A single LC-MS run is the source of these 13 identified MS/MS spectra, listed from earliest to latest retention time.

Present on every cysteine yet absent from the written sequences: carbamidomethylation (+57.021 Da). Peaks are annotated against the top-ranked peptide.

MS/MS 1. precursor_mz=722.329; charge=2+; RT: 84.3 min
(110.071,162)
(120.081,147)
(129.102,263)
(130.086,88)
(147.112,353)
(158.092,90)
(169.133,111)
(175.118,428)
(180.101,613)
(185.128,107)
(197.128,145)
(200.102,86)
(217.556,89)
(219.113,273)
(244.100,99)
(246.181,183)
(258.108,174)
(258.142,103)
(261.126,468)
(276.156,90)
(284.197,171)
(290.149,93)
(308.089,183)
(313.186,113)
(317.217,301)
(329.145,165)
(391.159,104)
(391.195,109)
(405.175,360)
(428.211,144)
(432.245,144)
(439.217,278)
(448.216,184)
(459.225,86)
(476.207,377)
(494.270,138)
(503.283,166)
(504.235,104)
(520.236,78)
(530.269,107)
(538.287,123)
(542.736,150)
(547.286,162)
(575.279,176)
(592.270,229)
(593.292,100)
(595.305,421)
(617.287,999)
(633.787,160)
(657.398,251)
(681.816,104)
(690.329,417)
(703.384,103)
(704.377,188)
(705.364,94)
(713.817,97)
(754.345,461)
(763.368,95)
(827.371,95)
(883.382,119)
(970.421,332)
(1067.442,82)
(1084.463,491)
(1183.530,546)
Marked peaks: y1+ +R = 175.118, y3+ +SE = 391.195, y4+ +E = 520.236, y5+ +P = 617.287, y6+ +H = 754.345, y7+ +E = 883.382, y8+ +S = 970.421, y9+ +N = 1084.463, y9++ = 542.736, y10+ +V = 1183.530, y10++ = 592.270, b2+ +LM(ox) = 261.126, b7+ = 827.371, y1-NH3+ = 158.092, y9-NH3+ = 1067.442, b2-CH4SO+ = 197.128, b7-CH4SO+ = 763.368, precursor-CH4SO++ = 690.329, precursor-NH3++ = 713.817, H immonium = 110.071
Matches:
1. LM(ox)VNSEHPESER [0.99]
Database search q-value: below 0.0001
Order not shown by the fragments: L1-M2, S10-E11

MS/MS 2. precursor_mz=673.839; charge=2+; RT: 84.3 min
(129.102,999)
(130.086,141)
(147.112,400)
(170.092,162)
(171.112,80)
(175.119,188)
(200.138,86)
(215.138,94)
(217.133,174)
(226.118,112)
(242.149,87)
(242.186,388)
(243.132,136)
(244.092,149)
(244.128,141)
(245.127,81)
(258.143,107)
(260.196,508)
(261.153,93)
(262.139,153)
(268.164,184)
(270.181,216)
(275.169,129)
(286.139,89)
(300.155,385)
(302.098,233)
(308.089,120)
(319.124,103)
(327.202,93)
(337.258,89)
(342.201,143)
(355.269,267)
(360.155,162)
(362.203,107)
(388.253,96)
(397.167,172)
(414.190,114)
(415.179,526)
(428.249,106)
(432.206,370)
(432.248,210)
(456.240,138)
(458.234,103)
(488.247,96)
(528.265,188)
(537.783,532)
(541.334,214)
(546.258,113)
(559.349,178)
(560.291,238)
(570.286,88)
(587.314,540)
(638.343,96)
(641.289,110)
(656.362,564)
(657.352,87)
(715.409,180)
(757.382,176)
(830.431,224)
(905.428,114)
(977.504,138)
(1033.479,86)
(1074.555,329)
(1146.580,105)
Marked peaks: y1+ +K = 147.112, y2+ +N = 261.153, y3+ +T = 362.203, y5+ +PQ = 587.314, y6+ +K = 715.409, y7+ +D = 830.431, y8+ +F = 977.504, y9+ +P = 1074.555, y9++ = 537.783, y1-H2O+ = 129.102, y1-NH3+ = 130.086, y2-NH3+ = 244.128, y5-NH3+ = 570.286, a3+ = 245.127, int. PFD = 360.155, int. PFDK = 488.247
Matches:
1. ASNPFDKPQTNK [0.99]
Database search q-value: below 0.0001
Order not shown by the fragments: A1-N3, P8-Q9

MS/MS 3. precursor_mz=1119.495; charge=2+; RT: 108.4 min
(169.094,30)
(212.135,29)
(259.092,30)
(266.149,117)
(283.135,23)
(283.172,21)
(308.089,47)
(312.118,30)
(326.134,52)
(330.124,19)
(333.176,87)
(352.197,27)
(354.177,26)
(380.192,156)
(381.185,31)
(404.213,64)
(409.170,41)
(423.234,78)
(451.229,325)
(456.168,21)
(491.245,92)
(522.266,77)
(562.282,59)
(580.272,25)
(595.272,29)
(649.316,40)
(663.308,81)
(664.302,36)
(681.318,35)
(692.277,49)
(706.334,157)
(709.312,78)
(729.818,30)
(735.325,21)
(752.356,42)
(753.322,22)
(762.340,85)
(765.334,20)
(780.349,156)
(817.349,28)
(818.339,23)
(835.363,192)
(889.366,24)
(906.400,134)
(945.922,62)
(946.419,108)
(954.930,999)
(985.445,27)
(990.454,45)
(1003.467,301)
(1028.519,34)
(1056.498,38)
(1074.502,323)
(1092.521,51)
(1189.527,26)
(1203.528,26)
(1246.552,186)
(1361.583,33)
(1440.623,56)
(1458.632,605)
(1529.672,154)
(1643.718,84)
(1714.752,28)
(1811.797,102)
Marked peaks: y3+ +GEK = 333.176, y4+ +A = 404.213, y5+ +S = 491.245, y6+ +A = 562.282, y7+ +S = 649.316, y8+ +G = 706.334, y11+ +PAE = 1003.467, y12+ +A = 1074.502, y13+ +D = 1189.527, y14+ +G = 1246.552, y15+ +D = 1361.583, y16+ +P = 1458.632, y16++ = 729.818, y17+ +A = 1529.672, y17++ = 765.334, y18+ +N = 1643.718, y19+ +A = 1714.752, y20+ +P = 1811.797, y21++ +P = 954.930, y22++ +A = 990.454, b2+ +EE = 259.092, b6+ = 595.272, b7+ +N = 709.312, b8+ +A = 780.349, y11-H2O+ = 985.445, y12-H2O+ = 1056.498, y16-H2O+ = 1440.623, y21-H2O++ = 945.922, y21-NH3++ = 946.419, b3-H2O+ = 312.118, b4-H2O+ = 409.170, b8-H2O+ = 762.340, a7+ = 681.318, a8+ = 752.356, int. APP = 266.149, int. PANA = 354.177, int. PPAN = 380.192, int. PPANA = 451.229
Matches:
1. EEAPPANAPDGDAPAEGSASAGEK [0.99]
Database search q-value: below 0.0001
Order not shown by the fragments: P14-E16, G22-K24

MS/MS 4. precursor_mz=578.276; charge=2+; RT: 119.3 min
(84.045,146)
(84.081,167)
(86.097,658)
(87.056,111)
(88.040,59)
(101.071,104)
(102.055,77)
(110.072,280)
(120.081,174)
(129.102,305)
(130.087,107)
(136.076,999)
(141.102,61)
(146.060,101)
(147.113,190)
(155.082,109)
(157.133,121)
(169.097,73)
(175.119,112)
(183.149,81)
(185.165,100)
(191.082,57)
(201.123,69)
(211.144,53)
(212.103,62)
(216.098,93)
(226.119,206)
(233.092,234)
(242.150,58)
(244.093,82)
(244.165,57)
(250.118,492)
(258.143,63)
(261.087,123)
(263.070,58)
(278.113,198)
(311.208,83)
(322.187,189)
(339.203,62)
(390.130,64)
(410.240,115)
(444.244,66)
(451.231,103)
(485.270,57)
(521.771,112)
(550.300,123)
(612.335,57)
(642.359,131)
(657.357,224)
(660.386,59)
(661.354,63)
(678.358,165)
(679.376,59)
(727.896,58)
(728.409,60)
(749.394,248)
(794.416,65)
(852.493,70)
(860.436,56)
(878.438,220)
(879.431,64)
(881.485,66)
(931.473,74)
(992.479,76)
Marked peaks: y1+ +R = 175.119, y2+ +F = 322.187, y3+ +E = 451.231, y4+ +V = 550.300, y5+ +Q = 678.358, y6+ +A = 749.394, y7+ +E = 878.438, y8+ +N = 992.479, b2+ +YN = 278.113, b2-NH3+ = 261.087, b3-NH3+ = 390.130, a2+ = 250.118, E-H2O immonium = 84.045, N immonium = 87.056, Q immonium = 101.071, E immonium = 102.055, F immonium = 120.081, Y immonium = 136.076
Matches:
1. YNEAQVEFR [0.99]
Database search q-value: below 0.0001
Order not shown by the fragments: none

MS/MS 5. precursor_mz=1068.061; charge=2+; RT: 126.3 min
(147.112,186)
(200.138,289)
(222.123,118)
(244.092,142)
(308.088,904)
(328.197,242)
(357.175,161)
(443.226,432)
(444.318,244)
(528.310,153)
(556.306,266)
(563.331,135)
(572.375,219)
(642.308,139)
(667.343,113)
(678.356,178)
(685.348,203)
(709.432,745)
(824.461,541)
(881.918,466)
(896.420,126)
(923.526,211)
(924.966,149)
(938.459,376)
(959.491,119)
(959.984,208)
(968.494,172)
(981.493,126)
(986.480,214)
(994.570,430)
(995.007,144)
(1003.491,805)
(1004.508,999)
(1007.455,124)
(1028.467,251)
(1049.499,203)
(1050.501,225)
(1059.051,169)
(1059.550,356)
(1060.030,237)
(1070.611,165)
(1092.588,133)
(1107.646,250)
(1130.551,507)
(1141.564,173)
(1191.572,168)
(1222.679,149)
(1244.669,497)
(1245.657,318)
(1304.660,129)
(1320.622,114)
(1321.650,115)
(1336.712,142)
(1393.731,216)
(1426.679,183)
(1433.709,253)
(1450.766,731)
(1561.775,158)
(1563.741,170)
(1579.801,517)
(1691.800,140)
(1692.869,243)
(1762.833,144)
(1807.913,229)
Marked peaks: y1+ +K = 147.112, y4+ +ALL = 444.318, y5+ +Q = 572.375, y6+ +H = 709.432, y7+ +D = 824.461, y8+ +V = 923.526, y9+ +A = 994.570, y10+ +I = 1107.646, y11+ +D = 1222.679, y12+ +N = 1336.712, y13+ +G = 1393.731, y14+ +G = 1450.766, y15+ +E = 1579.801, y16+ +I = 1692.869, y17+ +D = 1807.913, y18++ +Q = 968.494, b2+ +AK = 200.138, b3+ +Q = 328.197, b4+ +D = 443.226, b5+ +I = 556.306, b6+ +E = 685.348, b10+ = 1028.467, b11+ +I = 1141.564, b14+ +AVD = 1426.679, b15+ +H = 1563.741, b16+ +Q = 1691.800, b17+ +A = 1762.833, b17++ = 881.918, b18++ +L = 938.459, b19++ +L = 995.007, y15-H2O+ = 1561.775, y18-H2O++ = 959.491, y18-NH3++ = 959.984, b6-H2O+ = 667.343, b9-NH3+ = 896.420, b19-NH3++ = 986.480, a5+ = 528.310, precursor-H2O++ = 1059.051, precursor-NH3++ = 1059.550, int. QD = 244.092, int. QDI = 357.175
Matches:
1. AKQDIEGGNDIAVDHQALLK [0.99]
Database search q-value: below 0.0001
Order not shown by the fragments: A1-K2

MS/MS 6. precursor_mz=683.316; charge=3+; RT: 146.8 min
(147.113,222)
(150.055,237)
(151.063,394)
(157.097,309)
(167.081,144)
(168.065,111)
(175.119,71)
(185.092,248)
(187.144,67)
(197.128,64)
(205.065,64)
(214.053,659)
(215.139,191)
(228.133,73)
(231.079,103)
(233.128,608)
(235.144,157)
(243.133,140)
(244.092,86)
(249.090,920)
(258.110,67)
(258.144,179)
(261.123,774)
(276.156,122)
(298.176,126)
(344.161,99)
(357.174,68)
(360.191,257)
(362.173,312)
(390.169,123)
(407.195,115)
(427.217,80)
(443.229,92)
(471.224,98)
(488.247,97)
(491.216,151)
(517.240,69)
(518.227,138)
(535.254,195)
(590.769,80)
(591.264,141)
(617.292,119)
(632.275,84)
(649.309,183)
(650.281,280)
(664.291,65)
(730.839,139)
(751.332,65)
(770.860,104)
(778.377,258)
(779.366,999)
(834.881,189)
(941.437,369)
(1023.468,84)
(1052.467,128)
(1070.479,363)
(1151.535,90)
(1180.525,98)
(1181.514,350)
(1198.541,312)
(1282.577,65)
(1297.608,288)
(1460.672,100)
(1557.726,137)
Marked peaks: y1+ +K = 147.113, y2+ +E = 276.156, y3+ +M = 407.195, y4+ +Q = 535.254, y5+ +D = 650.281, y6+ +K = 778.377, y7+ +Y = 941.437, y7++ = 471.224, y8+ +E = 1070.479, y9+ +Q = 1198.541, y10+ +V = 1297.608, y10++ = 649.309, y11+ +Y = 1460.672, y11++ = 730.839, y12+ +P = 1557.726, y12++ = 779.366, b2+ +TM(ox) = 249.090, b3+ +L = 362.173, b4+ +E = 491.216, b6+ +PY = 751.332, y2-H2O+ = 258.144, y3-NH3+ = 390.169, y4-H2O+ = 517.240, y4-NH3+ = 518.227, y5-H2O+ = 632.275, y8-H2O+ = 1052.467, y9-H2O+ = 1180.525, y9-NH3+ = 1181.514, y9-H2O++ = 590.769, y9-NH3++ = 591.264, y12-NH3++ = 770.860, y13-H2O++ = 834.881, b2-CH4SO+ = 185.092, b2-H2O+ = 231.079, b3-CH4SO+ = 298.176, b3-H2O+ = 344.161, b4-CH4SO+ = 427.217, int. LE-CO = 215.139, int. VQ = 228.133, int. PY-CO = 233.128, int. LE = 243.133, int. DQ = 244.092, int. QE = 258.110, int. PY = 261.123, int. VQE = 357.174, int. PYV = 360.191, int. PYVQ = 488.247, int. PYVQE = 617.292
Matches:
1. TM(ox)LEPYVQEYKDQMEK [0.99]
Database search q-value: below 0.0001
Order not shown by the fragments: T1-M2

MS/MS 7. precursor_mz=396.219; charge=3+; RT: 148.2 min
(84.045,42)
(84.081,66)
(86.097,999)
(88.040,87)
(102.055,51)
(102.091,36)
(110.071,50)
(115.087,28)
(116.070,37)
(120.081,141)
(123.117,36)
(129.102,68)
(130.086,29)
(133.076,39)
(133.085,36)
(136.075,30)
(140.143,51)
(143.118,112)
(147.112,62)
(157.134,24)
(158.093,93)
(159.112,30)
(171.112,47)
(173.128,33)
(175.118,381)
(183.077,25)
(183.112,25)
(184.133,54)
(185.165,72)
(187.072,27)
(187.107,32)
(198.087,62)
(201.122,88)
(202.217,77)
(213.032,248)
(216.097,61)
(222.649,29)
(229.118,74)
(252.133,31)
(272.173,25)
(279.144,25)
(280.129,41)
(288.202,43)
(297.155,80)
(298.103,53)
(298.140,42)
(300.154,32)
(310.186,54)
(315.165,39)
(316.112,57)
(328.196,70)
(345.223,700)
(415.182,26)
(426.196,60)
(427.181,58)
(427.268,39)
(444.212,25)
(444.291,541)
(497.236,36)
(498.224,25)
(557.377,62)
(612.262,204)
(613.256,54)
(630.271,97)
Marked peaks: y1+ +R = 175.118, y2+ +L = 288.202, y3+ +G = 345.223, y4+ +V = 444.291, y4++ = 222.649, y5+ +I = 557.377, b2+ +QS = 216.097, b3+ +V = 315.165, b6+ +EAD = 630.271, y1-NH3+ = 158.093, y3-NH3+ = 328.196, y4-NH3+ = 427.268, b2-H2O+ = 198.087, b3-H2O+ = 297.155, b3-NH3+ = 298.140, b4-H2O+ = 426.196, b4-NH3+ = 427.181, b5-H2O+ = 497.236, b6-H2O+ = 612.262, int. GL-CO = 143.118, int. SV-CO = 159.112, int. GL = 171.112, int. AD = 187.072, int. SV = 187.107, int. VE-CO = 201.122, int. VE = 229.118, int. EAD-H2O = 298.103, int. VEA = 300.154, int. EAD = 316.112, int. VEAD = 415.182, E-H2O immonium = 84.045, L/I immonium = 86.097, D immonium = 88.040, E immonium = 102.055
Matches:
1. QSVEADIVGLR [0.99]
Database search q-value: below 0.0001
Order not shown by the fragments: Q1-S2, E4-D6

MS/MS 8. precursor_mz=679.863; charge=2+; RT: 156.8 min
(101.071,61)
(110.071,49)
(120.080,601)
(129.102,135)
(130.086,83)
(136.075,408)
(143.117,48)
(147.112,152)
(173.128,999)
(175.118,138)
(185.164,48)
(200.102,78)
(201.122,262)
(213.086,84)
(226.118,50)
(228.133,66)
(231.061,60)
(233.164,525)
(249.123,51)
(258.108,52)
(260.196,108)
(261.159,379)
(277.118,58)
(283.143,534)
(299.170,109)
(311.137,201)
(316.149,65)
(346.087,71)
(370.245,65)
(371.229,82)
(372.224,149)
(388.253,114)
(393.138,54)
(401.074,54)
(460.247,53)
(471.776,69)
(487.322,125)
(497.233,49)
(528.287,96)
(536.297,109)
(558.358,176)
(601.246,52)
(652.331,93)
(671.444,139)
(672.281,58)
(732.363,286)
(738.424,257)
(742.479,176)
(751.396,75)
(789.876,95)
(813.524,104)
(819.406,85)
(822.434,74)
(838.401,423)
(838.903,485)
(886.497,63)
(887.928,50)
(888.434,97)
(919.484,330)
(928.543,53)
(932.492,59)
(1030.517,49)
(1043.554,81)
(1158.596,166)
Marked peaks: y1+ +K = 147.112, y2+ +L = 260.196, y3+ +Q = 388.253, y4+ +V = 487.322, y5+ +A = 558.358, y6+ +L = 671.444, y7+ +A = 742.479, y9+ +DA = 928.543, y11+ +DD = 1158.596, b2+ +SL = 201.122, b3+ +D = 316.149, y1-H2O+ = 129.102, y1-NH3+ = 130.086, y3-H2O+ = 370.245, y3-NH3+ = 371.229, a2+ = 173.128, int. DAA = 258.108, int. AVQ = 299.170, int. DDD = 346.087, Q immonium = 101.071
Matches:
1. SLDDDAALAVQLK [0.99]
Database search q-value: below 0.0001
Order not shown by the fragments: S1-L2, D5-A6

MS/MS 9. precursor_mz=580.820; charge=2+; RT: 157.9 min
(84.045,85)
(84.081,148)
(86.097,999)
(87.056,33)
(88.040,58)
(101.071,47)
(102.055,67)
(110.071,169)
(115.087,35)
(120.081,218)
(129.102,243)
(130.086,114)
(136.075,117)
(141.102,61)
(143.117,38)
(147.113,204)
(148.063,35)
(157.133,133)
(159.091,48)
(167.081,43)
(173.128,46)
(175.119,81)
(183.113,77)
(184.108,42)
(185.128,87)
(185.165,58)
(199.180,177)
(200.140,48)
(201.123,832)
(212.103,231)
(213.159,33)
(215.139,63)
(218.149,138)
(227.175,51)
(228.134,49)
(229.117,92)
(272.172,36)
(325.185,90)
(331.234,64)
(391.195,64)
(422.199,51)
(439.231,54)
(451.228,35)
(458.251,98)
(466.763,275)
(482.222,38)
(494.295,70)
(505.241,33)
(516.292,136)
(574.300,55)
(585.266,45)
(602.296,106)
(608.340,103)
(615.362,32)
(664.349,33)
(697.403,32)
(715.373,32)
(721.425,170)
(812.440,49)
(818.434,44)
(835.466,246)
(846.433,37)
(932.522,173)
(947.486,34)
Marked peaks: y1+ +K = 147.113, y2+ +A = 218.149, y3+ +I = 331.234, y4+ +Y = 494.295, y5+ +N = 608.340, y6+ +L = 721.425, y7+ +N = 835.466, y8+ +P = 932.522, y8++ = 466.763, b2+ +DL = 229.117, y1-H2O+ = 129.102, y1-NH3+ = 130.086, y2-H2O+ = 200.140, y7-NH3+ = 818.434, y8-NH3++ = 458.251, b4-H2O+ = 422.199, a1+ = 88.040, a2+ = 201.123, int. IA-CO = 157.133, int. PN-CO = 184.108, int. IA = 185.128, int. PN = 212.103, int. NL = 228.134, int. LPN = 325.185, int. LNY = 391.195, int. PNLN = 439.231, int. NLNY = 505.241, int. PNLNY = 602.296, int. PNLNYI = 715.373, K-NH3 immonium = 84.081, L/I immonium = 86.097, N immonium = 87.056, Y immonium = 136.075
Matches:
1. DLPNLNYIAK [0.99]
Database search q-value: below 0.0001
Order not shown by the fragments: D1-L2

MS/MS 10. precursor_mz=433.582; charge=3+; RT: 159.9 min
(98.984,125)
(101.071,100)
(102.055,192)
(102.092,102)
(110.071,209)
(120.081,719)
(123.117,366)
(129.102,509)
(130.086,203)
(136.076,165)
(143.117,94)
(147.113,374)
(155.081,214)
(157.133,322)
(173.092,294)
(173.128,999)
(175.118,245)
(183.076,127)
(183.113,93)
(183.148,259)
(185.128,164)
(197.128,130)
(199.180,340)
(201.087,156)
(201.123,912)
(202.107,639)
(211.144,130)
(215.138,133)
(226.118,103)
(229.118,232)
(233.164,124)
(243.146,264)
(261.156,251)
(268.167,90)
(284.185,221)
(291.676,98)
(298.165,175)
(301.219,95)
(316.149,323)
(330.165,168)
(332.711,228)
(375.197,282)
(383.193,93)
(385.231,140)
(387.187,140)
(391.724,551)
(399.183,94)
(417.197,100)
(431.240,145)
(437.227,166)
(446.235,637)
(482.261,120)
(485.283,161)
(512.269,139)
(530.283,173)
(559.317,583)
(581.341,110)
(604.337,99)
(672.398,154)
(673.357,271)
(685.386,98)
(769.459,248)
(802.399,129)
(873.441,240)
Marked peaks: y1+ +K = 147.113, y2+ +N = 261.156, y3+ +N = 375.197, y4+ +A = 446.235, y5+ +L = 559.317, y6+ +L = 672.398, y7+ +P = 769.459, y7++ = 385.231, b2+ +SL = 201.123, b3+ +D = 316.149, b5+ +IT = 530.283, y1-H2O+ = 129.102, y1-NH3+ = 130.086, y2-H2O+ = 243.146, b2-H2O+ = 183.113, b5-H2O+ = 512.269, a2+ = 173.128, int. DIT = 330.165
Matches:
1. SLDITPLLANNK [0.95]
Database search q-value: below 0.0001
Order not shown by the fragments: S1-L2, I4-T5

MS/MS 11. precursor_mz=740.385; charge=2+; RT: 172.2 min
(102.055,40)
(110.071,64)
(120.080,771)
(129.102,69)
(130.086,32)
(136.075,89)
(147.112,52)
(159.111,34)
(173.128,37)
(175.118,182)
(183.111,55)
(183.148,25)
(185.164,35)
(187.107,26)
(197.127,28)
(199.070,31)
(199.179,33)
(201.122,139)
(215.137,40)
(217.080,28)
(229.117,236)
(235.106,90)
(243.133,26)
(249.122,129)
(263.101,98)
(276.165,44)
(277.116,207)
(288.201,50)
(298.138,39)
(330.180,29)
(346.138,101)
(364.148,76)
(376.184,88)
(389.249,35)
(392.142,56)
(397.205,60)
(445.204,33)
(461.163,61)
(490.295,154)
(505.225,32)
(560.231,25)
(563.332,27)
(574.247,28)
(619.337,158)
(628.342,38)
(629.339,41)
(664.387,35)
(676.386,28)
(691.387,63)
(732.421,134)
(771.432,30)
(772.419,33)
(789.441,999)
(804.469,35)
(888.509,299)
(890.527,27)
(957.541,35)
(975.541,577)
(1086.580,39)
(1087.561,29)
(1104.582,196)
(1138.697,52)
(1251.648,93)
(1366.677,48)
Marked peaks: y1+ +R = 175.118, y2+ +T = 276.165, y3+ +L = 389.249, y4+ +T = 490.295, y5+ +E = 619.337, y6+ +L = 732.421, y7+ +G = 789.441, y8+ +V = 888.509, y9+ +S = 975.541, y10+ +E = 1104.582, y11+ +F = 1251.648, y12+ +D = 1366.677, b2+ +LD = 229.117, b3+ +F = 376.184, b4+ +E = 505.225, y7-H2O+ = 771.432, y7-NH3+ = 772.419, y10-H2O+ = 1086.580, y10-NH3+ = 1087.561, b5-H2O+ = 574.247, a2+ = 201.122, int. SV-CO = 159.111, int. SV = 187.107, int. TL-H2O = 197.127, int. ES-H2O = 199.070, int. TL = 215.137, int. ES = 217.080, int. DF-CO = 235.106, int. LE = 243.133, int. FE-CO = 249.122, int. DF = 263.101, int. FE = 277.116, int. FES-H2O = 346.138, int. FES = 364.148, int. DFE = 392.142, E immonium = 102.055, F immonium = 120.080
Matches:
1. LDFESVGLETLTR [0.90]
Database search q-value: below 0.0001
Order not shown by the fragments: none

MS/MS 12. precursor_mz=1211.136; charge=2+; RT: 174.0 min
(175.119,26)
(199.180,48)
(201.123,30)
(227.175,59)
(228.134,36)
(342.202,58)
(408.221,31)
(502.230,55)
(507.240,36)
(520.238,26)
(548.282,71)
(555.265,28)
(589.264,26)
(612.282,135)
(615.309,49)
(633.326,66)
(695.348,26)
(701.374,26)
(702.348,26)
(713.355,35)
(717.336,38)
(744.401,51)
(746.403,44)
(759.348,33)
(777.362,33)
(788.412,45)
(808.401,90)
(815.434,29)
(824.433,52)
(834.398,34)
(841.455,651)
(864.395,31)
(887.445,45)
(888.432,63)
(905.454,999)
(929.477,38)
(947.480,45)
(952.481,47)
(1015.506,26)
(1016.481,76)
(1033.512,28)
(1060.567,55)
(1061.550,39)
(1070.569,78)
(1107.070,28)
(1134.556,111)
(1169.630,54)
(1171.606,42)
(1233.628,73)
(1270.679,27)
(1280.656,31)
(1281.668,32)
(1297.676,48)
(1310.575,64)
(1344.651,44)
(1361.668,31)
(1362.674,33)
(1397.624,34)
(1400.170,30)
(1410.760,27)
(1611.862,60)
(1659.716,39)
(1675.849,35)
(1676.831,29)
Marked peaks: y3+ +NFK = 408.221, y4+ +M(ox) = 555.265, y5+ +G = 612.282, y7+ +PV = 808.401, y8+ +P = 905.454, y9+ +Q = 1033.512, y10+ +T = 1134.556, y11+ +V = 1233.628, y12+ +Q = 1361.668, y15+ +SNL = 1675.849, b2+ +LL = 227.175, b3+ +D = 342.202, b6+ +FGS = 633.326, b7+ +L = 746.403, b9+ +SN = 947.480, b10+ +L = 1060.567, y5-CH4SO+ = 548.282, y7-CH4SO+ = 744.401, y8-CH4SO+ = 841.455, y8-NH3+ = 888.432, y9-NH3+ = 1016.481, y11-CH4SO+ = 1169.630, y12-NH3+ = 1344.651, b6-H2O+ = 615.309, b8-H2O+ = 815.434, b9-H2O+ = 929.477, b11-NH3+ = 1171.606, b12-NH3+ = 1270.679, a2+ = 199.180, int. SL = 201.123, int. NL = 228.134, y12+ 13C = 1362.674
Matches:
1. LLDFGSLSNLQVTQPPVGM(ox)NFK [0.90]
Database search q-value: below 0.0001
Order not shown by the fragments: F4-S6, S8-N9, P16-V17, N20-K22

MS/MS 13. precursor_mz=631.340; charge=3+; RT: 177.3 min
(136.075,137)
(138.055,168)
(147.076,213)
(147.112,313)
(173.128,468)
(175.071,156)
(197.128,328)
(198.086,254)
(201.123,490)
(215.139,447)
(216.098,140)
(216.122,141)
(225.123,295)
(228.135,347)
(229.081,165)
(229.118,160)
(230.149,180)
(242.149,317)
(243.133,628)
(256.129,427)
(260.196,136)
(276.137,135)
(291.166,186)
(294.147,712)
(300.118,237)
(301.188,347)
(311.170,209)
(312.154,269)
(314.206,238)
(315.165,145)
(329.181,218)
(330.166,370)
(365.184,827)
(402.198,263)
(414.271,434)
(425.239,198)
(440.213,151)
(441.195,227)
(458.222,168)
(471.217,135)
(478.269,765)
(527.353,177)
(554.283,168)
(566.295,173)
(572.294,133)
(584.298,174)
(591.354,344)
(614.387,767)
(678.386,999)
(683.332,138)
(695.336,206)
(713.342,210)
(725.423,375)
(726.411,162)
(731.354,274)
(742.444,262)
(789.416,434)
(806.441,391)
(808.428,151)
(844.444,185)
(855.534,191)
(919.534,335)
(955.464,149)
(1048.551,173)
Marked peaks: y1+ +K = 147.112, y2+ +M(ox) = 294.147, y3+ +A = 365.184, y4+ +L = 478.269, y5+ +L = 591.354, y6+ +S = 678.386, y7+ +Q = 806.441, y8+ +L = 919.534, b2+ +SS = 175.071, b4+ +VQ = 402.198, b7+ +SLE = 731.354, b8+ +I = 844.444, y2-CH4SO+ = 230.149, y2-H2O+ = 276.137, y3-CH4SO+ = 301.188, y4-CH4SO+ = 414.271, y5-CH4SO+ = 527.353, y6-CH4SO+ = 614.387, y7-CH4SO+ = 742.444, y7-NH3+ = 789.416, y8-CH4SO+ = 855.534, b3-H2O+ = 256.129, b5-H2O+ = 471.217, b6-H2O+ = 584.298, b7-H2O+ = 713.342, b9-H2O+ = 955.464, a2+ = 147.076, int. QSL-H2O = 311.170, int. SLE-H2O = 312.154, int. SLL = 314.206, int. SVQ = 315.165, int. QSL = 329.181, int. SLE = 330.166, int. QSLE = 458.222
Matches:
1. SSVQSLEIELQSLLAM(ox)K [0.99]
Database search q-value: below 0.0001
Order not shown by the fragments: V3-Q4, S5-E7

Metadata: This one is from Danio rerio. Recorded for this sample: material: whole brain homogenate. Digestion: trypsin. MS/MS acquired on Q Exactive.